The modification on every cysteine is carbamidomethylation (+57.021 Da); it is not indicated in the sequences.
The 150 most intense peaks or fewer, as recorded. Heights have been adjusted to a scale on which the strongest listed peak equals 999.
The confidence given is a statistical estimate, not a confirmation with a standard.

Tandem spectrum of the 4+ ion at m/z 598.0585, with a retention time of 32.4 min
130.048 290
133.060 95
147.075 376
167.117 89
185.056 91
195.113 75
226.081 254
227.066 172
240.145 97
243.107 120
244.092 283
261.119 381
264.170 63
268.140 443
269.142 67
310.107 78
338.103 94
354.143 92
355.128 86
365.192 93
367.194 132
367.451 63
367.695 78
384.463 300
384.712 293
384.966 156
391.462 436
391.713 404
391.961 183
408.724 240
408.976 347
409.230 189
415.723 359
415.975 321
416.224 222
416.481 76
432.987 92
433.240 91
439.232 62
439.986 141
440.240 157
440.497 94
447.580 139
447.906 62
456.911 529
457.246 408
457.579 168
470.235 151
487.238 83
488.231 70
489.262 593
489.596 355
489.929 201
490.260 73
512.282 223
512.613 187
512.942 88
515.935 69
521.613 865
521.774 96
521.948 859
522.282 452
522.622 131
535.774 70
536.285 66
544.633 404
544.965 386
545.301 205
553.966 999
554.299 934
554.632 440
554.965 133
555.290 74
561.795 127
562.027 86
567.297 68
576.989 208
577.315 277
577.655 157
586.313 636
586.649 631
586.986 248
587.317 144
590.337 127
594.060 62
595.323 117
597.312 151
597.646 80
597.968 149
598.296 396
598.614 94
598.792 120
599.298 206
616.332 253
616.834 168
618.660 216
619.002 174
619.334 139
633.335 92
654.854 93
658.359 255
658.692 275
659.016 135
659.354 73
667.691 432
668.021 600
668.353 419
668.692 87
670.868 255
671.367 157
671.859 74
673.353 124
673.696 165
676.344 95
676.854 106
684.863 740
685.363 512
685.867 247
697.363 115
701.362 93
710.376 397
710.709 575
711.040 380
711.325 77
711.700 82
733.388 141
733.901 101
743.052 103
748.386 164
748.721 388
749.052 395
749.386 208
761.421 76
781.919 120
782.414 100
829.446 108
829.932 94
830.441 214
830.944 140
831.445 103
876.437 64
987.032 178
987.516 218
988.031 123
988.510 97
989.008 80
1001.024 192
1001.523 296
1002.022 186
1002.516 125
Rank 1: [-17.0265]-QRPPKPGGHHRHPPPPPFQNQ (high, 99%)
Mods: cyclisation to pyroglutamate on the N-terminus
Precursor error: -2.2 ppm
Intensity explained: 59%
Backbone bonds with an ion: 13 of 20
Stretches of unproven order: Q1-R2, P4-K5, P6-R11
Identified fragments: {"130.048": "y1-NH3", "147.075": "y1", "167.117": "int PP-CO", "195.113": "int PP", "240.145": "a2", "243.107": "y2-H2O", "244.092": "y2-NH3", "261.119": "y2", "268.140": "b2", "269.142": "b2 iso1", "365.192": "b3", "439.232": "int PPPF", "456.911": "b12^3", "457.246": "b12^3 iso1", "457.579": "b12^3 iso2", "489.262": "b13^3", "489.596": "b13^3 iso1", "489.929": "b13^3 iso2", "490.260": "b13^3 iso3", "521.613": "b14^3", "521.948": "b14^3 iso1", "522.282": "b14^3 iso2", "522.622": "b14^3 iso3", "536.285": "int PPPPF", "553.966": "b15^3", "554.299": "b15^3 iso1", "554.632": "b15^3 iso2", "554.965": "b15^3 iso3", "567.297": "int PPPFQ", "586.313": "b16^3", "586.649": "b16^3 iso1", "586.986": "b16^3 iso2", "587.317": "b16^3 iso3", "590.337": "b5", "616.332": "b11^2", "616.834": "b11^2 iso1", "618.660": "b17^3", "633.335": "int PPPPPF", "667.691": "b18^3", "668.021": "b18^3 iso1", "668.353": "b18^3 iso2", "668.692": "b18^3 iso3", "676.344": "b12-NH3^2", "684.863": "b12^2", "685.363": "b12^2 iso1", "685.867": "b12^2 iso2", "710.376": "b19^3", "710.709": "b19^3 iso1", "711.040": "b19^3 iso2", "733.388": "b13^2", "748.386": "b20^3", "748.721": "b20^3 iso1", "749.052": "b20^3 iso2", "749.386": "b20^3 iso3", "781.919": "b14^2", "782.414": "b14^2 iso1", "830.441": "b15^2", "830.944": "b15^2 iso1", "831.445": "b15^2 iso2", "1001.024": "b18^2", "1001.523": "b18^2 iso1", "1002.022": "b18^2 iso2", "1002.516": "b18^2 iso3"}

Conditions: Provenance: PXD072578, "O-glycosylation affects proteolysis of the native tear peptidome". This sample is of Homo sapiens origin. Sample conditions: material: tear fluid; extract: endogenous peptides (10 kDa filtrate). Data were acquired on peptides that had not been treated with a protease. Run on Orbitrap Eclipse, fragmented with HCD.